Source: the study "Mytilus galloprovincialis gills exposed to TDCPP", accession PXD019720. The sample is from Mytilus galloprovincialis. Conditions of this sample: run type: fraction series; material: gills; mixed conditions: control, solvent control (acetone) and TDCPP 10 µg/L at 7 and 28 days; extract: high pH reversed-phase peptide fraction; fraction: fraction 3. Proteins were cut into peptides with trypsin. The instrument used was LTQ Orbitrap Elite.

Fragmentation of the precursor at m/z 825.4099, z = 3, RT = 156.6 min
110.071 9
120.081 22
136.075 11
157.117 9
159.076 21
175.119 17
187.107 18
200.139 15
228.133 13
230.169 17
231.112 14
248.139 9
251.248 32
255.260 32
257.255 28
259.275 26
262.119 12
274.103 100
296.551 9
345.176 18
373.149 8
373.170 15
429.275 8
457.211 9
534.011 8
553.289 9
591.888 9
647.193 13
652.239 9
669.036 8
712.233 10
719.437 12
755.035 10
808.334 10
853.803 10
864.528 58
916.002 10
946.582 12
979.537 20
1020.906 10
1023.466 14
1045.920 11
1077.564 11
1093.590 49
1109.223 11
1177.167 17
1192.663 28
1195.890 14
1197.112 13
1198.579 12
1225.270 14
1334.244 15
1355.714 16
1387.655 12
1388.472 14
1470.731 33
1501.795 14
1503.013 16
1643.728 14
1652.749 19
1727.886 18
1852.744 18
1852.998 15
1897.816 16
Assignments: immonium F = 120.081, immonium Y = 136.075, b2 = 159.076, y1 = 175.119, intact tag = 230.169, b3 = 274.103, a4 = 345.176, b4 = 373.170, y4-NH3 = 719.437, y6 = 864.528, y7 = 979.537, y8 = 1093.590, y9 = 1192.663, y10 = 1355.714, y11 = 1470.731
Best candidate: TGDVQFNLEDYVNDGAGFK[+229.1629]R
Confidence: 0.99
Next best: none found
PTMs: a TMT 6/10/11-plex tag on K19
Calculated mass: 2473.2077 Da
Protein match: Collagen, type VI, alpha (MGAL_10B022863, A0A8B6H779)
Organism: Mytilus galloprovincialis
Order not shown by the fragments: T1-G2, Q5-E9, G15-K19